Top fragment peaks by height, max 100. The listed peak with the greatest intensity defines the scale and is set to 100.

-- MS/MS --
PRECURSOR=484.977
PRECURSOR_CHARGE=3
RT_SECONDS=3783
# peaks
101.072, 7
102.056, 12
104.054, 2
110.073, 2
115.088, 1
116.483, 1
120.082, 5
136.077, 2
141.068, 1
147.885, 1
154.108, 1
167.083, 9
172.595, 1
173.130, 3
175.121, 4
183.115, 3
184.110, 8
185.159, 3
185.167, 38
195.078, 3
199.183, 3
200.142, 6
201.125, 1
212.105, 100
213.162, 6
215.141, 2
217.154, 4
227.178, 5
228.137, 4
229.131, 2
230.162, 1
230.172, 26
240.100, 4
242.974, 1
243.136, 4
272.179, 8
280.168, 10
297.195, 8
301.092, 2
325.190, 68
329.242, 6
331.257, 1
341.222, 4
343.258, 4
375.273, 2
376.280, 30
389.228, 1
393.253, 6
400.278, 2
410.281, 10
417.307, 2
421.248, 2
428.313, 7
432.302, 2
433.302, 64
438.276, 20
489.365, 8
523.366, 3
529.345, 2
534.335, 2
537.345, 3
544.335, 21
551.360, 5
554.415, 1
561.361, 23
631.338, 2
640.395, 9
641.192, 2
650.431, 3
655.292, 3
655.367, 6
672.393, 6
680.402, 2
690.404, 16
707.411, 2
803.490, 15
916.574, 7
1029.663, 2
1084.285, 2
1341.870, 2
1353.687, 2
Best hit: IVPNILLEQGK[TMT6plex] (0.99)
PTMs: a TMT 6/10/11-plex tag on K11
Molecular formula: C64[13C]4H118N15[15N]O18
Calculated monoisotopic mass: 1451.8915 Da
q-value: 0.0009
Assigned peaks:
101.072	imm Q
102.056	imm E
185.167	a2
213.162	b2
217.154	y2^2
230.172	cleaved tag
325.190	internal PNI
341.222	internal NIL
376.280	y1
433.302	y2
438.276	internal PNIL
537.345	b5
544.335	y3-17
551.360	internal PNILL
561.361	y3
650.431	b6
672.393	y4-18
680.402	internal PNILLE
690.404	y4
803.490	y5
916.574	y6
1029.663	y7

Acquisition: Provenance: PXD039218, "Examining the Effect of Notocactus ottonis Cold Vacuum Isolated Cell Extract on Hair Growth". Sample details: organism: Mus musculus; material: skin; treatment: vehicle (propylene glycol, ethanol, water); time: 1 week; fraction: 4. Protease for the digest: trypsin. Acquisition: HCD on Q Exactive.